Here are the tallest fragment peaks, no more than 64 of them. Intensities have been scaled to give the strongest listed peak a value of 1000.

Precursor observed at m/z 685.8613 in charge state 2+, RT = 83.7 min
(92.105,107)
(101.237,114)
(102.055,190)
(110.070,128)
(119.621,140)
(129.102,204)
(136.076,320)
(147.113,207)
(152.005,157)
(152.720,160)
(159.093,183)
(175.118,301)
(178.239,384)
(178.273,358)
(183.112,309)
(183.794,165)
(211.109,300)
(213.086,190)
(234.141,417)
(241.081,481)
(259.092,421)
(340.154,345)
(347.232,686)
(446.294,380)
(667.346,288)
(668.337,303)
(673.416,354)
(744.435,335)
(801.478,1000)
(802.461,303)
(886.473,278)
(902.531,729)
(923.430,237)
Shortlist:
* (pyro)-QVEETGANIVLSK	99%
Elemental formula: C59H99N15O22 | Monoisotopic mass: 1369.7089 Da | Error: -0.6 ppm | Matched intensity: 57% | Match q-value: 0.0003 | Order taken from the database: Q1-V2, G6-A7, N8-I9
Explained peaks: 147.113 (y1), 234.141 (y2), 347.232 (y3), 446.294 (y4), 673.416 (y6), 801.478 (y8), 902.531 (y9), 211.109 (b2), 340.154 (b3), 129.102 (y1-H2O), 183.112 (a2), 241.081 (EE-H2O internal), 259.092 (EE internal), 102.055 (imm(E))

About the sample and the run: Recorded for this sample: organism: Saccharomyces cerevisiae. Enzyme: trypsin. Precursors were fragmented using HCD.